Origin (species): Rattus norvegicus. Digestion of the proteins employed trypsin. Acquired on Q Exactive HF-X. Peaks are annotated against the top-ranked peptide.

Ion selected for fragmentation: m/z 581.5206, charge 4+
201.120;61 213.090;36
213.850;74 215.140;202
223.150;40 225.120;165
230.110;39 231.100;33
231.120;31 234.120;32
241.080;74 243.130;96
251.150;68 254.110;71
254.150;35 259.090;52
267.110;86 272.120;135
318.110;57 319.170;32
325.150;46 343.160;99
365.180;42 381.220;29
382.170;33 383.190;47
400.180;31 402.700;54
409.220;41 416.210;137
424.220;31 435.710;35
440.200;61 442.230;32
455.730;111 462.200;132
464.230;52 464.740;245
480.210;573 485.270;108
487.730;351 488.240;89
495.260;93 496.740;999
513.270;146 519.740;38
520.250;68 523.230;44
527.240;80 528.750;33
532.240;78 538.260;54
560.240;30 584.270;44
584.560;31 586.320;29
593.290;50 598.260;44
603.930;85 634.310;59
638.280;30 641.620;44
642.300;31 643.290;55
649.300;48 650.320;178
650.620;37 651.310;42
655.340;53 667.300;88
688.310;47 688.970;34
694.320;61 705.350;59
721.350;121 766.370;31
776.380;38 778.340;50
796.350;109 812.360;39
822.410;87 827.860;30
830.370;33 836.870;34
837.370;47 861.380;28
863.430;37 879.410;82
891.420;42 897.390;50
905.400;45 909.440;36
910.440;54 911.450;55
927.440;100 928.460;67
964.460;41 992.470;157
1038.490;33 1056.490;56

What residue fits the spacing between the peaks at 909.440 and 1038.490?
Observed difference: 129.050. Matching residue: glutamate (E). Residue mass: 129.043.

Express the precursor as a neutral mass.
Multiplying (m/z − 1.00728) by 4 gives a neutral mass of 2322.053 Da.

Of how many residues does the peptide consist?
Residues: 20.

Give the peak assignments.
215.140 a2; 225.120 b2-H2O; 927.440 y8; 243.130 b2; 603.930 y15(3+); 527.240 y4; 694.320 y18(3+); 634.310 y11-H2O(2+); 1056.490 y9; 911.450 y8-NH3 isotope; 910.440 y8-NH3; 655.340 y5; 464.230 y8(2+); 383.190 b4-H2O; 688.310 b18(3+); 837.370 y14(2+) isotope; 905.400 y15(2+); 584.270 y10-NH3(2+); 641.620 y16(3+); 891.420 b8-H2O; 519.740 b9(2+); 909.440 b8; 836.870 y14(2+); 1038.490 b9; 528.750 y9(2+); 319.170 y5-H2O(2+); 766.370 y6-NH3; 827.860 y14-H2O(2+)

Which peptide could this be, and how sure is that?
- ELGTLHEEETQEGSQKHEEL (99%)

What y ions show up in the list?
y4, y5, y8, y9, y14, y15, y16 and y18.